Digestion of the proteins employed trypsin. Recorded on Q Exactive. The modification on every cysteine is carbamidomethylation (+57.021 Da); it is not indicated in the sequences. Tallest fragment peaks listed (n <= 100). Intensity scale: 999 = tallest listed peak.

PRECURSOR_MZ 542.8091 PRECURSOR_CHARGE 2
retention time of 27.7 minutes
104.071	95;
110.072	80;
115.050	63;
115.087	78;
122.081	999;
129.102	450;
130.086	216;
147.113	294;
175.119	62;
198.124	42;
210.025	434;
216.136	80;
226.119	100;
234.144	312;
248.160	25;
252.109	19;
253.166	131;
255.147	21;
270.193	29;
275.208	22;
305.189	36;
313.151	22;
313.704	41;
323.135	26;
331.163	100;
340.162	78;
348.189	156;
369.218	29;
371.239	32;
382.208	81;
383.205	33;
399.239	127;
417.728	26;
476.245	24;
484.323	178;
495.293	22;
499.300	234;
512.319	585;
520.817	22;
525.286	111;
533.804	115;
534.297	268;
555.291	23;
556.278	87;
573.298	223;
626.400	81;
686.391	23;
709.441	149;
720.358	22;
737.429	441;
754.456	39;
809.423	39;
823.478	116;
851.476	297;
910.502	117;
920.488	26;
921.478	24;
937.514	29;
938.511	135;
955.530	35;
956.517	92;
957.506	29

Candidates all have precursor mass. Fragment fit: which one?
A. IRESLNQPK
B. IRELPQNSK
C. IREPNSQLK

B.

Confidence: 99%
Interpreted peaks:
512.319,b4
129.102,y1-H2O
737.429,b6
234.144,y2
851.476,b7
147.113,y1
534.297,p-NH3²⁺
573.298,y5
130.086,y1-NH3
484.323,a4
348.189,y3
938.511,b8
253.166,b2-NH3
399.239,b3
823.478,a7
533.804,p-H2O²⁺
331.163,y3-NH3
226.119,int PQ
556.278,y5-NH3
382.208,b3-NH3
216.136,y2-H2O
340.162,int PQN
198.124,int PQ-CO
305.189,b5²⁺
371.239,a3
369.218,b6²⁺
270.193,b2
417.728,b7-NH3²⁺
920.488,b8-H2O
476.245,y4
921.478,b8-NH3
686.391,y6
555.291,y5-H2O
495.293,b4-NH3